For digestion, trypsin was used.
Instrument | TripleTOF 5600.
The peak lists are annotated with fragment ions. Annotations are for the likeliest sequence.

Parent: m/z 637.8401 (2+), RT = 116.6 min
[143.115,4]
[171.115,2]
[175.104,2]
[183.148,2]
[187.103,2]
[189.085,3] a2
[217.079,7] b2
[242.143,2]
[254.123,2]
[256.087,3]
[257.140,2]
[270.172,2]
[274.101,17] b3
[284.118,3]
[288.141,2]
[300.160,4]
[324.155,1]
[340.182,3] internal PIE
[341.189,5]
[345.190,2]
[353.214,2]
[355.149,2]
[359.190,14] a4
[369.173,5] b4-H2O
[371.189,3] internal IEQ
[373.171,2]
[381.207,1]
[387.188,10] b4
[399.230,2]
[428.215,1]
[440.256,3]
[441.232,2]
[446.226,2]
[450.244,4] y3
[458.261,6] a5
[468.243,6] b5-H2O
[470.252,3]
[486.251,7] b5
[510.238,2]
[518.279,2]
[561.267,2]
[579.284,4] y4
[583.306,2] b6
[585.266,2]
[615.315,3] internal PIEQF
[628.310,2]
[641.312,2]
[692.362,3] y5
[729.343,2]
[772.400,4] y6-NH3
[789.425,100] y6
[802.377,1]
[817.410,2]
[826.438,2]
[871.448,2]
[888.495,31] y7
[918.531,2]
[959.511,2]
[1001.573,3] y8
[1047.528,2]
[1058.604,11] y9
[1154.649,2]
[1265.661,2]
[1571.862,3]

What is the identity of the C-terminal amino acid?
Arginine (R).

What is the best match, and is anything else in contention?
1. SEGIVPIEQFR (99%)

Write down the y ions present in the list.
y3, y4, y5, y6, y7, y8 and y9.

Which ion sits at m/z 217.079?
You are looking at b2 at m/z 217.079, which corresponds to the first 2 residues (SE), charge 1+.

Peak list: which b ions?
b2, b3, b4, b5 and b6.